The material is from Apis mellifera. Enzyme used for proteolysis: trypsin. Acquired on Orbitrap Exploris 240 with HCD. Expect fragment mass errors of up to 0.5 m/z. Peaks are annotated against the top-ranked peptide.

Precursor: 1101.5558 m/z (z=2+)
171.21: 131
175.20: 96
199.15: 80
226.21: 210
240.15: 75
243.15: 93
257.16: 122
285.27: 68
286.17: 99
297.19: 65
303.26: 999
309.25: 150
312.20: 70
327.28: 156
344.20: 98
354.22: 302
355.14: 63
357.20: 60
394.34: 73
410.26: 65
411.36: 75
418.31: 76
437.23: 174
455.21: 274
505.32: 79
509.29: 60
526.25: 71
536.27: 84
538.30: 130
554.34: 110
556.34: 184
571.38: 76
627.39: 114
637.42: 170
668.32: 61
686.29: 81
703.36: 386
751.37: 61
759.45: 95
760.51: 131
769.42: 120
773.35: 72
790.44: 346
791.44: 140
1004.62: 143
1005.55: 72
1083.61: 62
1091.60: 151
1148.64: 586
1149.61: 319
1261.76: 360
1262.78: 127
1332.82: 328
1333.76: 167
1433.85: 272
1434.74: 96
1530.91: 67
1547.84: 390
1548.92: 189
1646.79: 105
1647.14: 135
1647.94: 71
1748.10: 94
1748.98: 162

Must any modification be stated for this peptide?
No modifications to list.

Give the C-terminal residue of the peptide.
Residue: arginine (R).

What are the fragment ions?
175.20 (y1), 303.26 (y2), 418.31 (y3), 505.32 (y4), 703.36 (y6), 790.44 (y7), 1004.62 (y9), 1091.60 (y10), 1148.64 (y11), 1261.76 (y12), 1332.82 (y13), 1433.85 (y14), 1547.84 (y15), 1646.79 (y16), 1748.10 (y17), 199.15 (b2), 327.28 (b3), 455.21 (b4), 556.34 (b5), 769.42 (b7), 285.27 (y2-H2O), 286.17 (y2-NH3), 773.35 (y7-NH3), 1530.91 (y15-NH3), 309.25 (b3-H2O), 437.23 (b4-H2O), 538.30 (b5-H2O), 637.42 (b6-H2O), 751.37 (b7-H2O), 171.21 (a2), 627.39 (a6), 1083.61 (a11), 791.44 (y7 M+1), 1005.55 (y9 M+1), 1149.61 (y11 M+1), 1262.78 (y12 M+1), 1333.76 (y13 M+1), 1434.74 (y14 M+1), 1548.92 (y15 M+1)

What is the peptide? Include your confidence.
TPQQTVNTALGSTISPTSDQR (secure)

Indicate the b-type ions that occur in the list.
b2, b3, b4, b5 and b7.

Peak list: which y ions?
y1, y2, y3, y4, y6, y7, y9, y10, y11, y12, y13, y14, y15, y16 and y17.

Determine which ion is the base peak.
Peak at m/z 303.26, assigned y2: the last 2 residues (QR), charge 1+.